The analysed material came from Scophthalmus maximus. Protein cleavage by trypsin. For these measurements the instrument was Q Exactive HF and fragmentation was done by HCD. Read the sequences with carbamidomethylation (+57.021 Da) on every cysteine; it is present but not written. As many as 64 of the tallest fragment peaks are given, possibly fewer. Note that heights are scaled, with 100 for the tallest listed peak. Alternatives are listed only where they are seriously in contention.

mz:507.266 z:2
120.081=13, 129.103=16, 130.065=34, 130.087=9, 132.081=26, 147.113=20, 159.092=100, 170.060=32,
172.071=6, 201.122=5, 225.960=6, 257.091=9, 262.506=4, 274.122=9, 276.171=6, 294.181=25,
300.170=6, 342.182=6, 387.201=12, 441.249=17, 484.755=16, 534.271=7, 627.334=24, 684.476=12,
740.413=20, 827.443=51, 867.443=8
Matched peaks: y1 147.113; y2 294.181; y3 441.249; y4 627.334; y5 740.413; y6 827.443; b2 274.122; b3 387.201; y1-H2O 129.103; y1-NH3 130.087; y2-H2O 276.171; SL internal 201.122; LW internal 300.170; SLWF internal 534.271; imm. F 120.081; imm. W 159.092
First choice: WSLWFFK
Certainty: 0.99
Lower-ranked matches: none found
Modifications: none
Explained intensity: 68%
Measured neutral mass: 1012.517 Da
Order not fixed by the main ion series: none